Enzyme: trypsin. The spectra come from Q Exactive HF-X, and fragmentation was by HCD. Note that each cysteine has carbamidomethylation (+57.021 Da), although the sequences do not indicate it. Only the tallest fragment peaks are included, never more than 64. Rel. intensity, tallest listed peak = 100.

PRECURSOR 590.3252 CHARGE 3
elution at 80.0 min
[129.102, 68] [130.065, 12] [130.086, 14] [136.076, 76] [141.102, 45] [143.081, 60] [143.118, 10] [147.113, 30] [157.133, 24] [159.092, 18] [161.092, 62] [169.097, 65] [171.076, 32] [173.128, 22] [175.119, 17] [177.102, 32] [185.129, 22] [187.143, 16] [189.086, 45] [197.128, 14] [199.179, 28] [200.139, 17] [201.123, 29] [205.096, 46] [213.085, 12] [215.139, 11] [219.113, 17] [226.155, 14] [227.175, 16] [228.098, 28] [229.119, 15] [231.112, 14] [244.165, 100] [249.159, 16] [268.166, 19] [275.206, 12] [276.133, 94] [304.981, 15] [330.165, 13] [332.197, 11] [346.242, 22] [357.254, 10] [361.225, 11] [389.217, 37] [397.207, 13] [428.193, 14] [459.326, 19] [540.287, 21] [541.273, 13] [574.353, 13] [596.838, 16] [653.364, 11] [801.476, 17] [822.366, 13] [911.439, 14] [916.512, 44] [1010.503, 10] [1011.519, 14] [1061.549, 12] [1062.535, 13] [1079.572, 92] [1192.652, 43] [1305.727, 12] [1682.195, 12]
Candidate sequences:
1. STGFALIYDNLDIAKK | 0.90
Modifications: none
Elemental formula: C81H129N19O25
Theoretical neutral mass: 1767.9407 Da
Matched intensity: 49%
Fragment assignments: 147.11 is y_1+ +K, 275.21 is y_2+ +K, 346.24 is y_3+ +A, 459.33 is y_4+ +I, 574.35 is y_5+ +D, 801.48 is y_7+ +NL, 916.51 is y_8+ +D, 1079.57 is y_9+ +Y, 540.29 is y_9++, 1192.65 is y_10+ +I, 596.84 is y_10++, 1305.73 is y_11+ +L, 653.36 is y_11++, 189.09 is b_2+ +ST, 129.10 is y_1-H2O+, 130.09 is y_1-NH3+, 1061.55 is y_9-H2O+, 1062.54 is y_9-NH3+, 171.08 is b_2-H2O+, 228.10 is b_3-H2O+, 161.09 is a_2+, 276.13 is internal GFA, 332.20 is internal FAL, 389.22 is internal GFAL, 136.08 is imm. Y